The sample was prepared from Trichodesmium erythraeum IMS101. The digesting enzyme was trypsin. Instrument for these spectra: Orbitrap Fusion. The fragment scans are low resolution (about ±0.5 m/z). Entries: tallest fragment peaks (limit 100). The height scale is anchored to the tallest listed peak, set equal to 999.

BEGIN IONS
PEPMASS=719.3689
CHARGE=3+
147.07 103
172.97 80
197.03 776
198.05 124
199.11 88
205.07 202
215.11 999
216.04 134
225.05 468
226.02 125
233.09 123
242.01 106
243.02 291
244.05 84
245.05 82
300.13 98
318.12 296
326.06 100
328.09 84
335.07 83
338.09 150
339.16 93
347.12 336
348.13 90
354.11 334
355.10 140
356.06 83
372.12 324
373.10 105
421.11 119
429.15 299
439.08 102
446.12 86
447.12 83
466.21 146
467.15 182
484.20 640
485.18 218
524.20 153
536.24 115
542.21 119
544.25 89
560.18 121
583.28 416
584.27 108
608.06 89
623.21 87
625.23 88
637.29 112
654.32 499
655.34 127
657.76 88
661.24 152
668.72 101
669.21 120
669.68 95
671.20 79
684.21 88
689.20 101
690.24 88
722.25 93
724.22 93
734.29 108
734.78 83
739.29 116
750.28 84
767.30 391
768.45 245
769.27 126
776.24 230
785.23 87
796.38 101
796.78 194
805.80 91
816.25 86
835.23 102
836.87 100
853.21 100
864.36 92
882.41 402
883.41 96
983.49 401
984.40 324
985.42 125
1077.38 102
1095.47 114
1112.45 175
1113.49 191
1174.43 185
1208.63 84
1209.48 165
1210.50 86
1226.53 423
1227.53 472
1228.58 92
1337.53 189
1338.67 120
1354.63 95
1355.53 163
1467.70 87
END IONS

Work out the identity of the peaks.
| m/z | ion |
|---|---|
| 147.07 | y1 |
| 347.12 | y3 |
| 484.20 | y4 |
| 583.28 | y5 |
| 654.32 | y6 |
| 767.30 | y7 |
| 882.41 | y8 |
| 983.49 | y9 |
| 1112.45 | y10 |
| 1226.53 | y11 |
| 1354.63 | y12 |
| 1467.70 | y13 |
| 734.29 | y13++ |
| 243.02 | b2 |
| 372.12 | b3 |
| 542.21 | b5 |
| 689.20 | b6 |
| 466.21 | y4-H2O |
| 637.29 | y6-NH3 |
| 1095.47 | y10-NH3 |
| 1209.48 | y11-NH3 |
| 225.05 | b2-H2O |
| 354.11 | b3-H2O |
| 524.20 | b5-H2O |
| 671.20 | b6-H2O |
| 215.11 | a2 |
| 661.24 | a6 |
| 467.15 | b4-H2O or y4-NH3 |
| 836.87 | b15++ or y15++ |
| 373.10 | b3 isotope |
| 584.27 | y5 isotope |
| 655.34 | y6 isotope |
| 768.45 | y7 isotope |
| 883.41 | y8 isotope |
| 1210.50 | y11-NH3 isotope |

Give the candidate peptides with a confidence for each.
1) ELELGM(+15.99)LQNETDLAVHSLK, 0.99

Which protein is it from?
Porphobilinogen deaminase (hemC, Q10VY0), residues 69 to 87.

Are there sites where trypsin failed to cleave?
No.